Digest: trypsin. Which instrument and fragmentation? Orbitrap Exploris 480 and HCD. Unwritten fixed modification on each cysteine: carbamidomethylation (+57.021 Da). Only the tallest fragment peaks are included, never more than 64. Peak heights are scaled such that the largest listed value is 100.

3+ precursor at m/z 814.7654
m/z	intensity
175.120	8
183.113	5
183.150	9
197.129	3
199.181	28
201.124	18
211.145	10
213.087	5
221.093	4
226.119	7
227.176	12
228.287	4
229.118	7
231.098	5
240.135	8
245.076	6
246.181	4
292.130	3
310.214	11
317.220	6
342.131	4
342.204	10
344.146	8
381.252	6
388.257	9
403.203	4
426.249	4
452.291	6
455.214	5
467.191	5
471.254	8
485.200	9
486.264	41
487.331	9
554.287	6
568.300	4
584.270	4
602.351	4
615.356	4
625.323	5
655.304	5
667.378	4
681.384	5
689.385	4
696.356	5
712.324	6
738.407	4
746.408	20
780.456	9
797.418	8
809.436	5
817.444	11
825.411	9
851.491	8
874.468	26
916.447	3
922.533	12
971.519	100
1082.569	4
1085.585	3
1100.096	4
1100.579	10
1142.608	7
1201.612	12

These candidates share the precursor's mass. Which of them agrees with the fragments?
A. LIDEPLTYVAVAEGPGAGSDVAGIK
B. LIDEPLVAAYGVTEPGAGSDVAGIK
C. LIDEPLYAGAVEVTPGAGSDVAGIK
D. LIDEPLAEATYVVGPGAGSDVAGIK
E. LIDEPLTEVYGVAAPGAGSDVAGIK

Choose B, LIDEPLVAAYGVTEPGAGSDVAGIK. Compare the matched b and y ions: 15 for A, 20 for B, 16 for C, 15 for D and 15 for E.

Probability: 0.99
Ions assigned: 971.519 (y11) | 486.264 (y11(2+)) | 199.181 (a2) | 874.468 (y10) | 746.408 (y8) | 201.124 (internal VT) | 1201.612 (y13) | 227.176 (b2) | 922.533 (b9) | 310.214 (internal PLV) | 817.444 (y9) | 342.204 (b3) | 211.145 (internal PL) | 388.257 (y4) | 780.456 (b7) | 487.331 (y5) | 183.150 (internal PL-CO) | 485.200 (internal PGAGSD) | 851.491 (b8) | 229.118 (internal ID) | 226.119 (internal PGA) | 1142.608 (b11) | 317.220 (y3) | 381.252 (internal PLVA) | 452.291 (internal PLVAA) | 245.076 (internal DE) | 455.214 (internal IDEP) | 231.098 (internal TE) | 681.384 (b6) | 213.087 (internal TE-H2O) | 183.113 (internal VT-H2O) | 689.385 (y7) | 568.300 (b5) | 615.356 (internal PLVAAY) | 342.131 (internal DEP) | 602.351 (y6) | 221.093 (internal YG) | 292.130 (internal AYG) | 1085.585 (b10)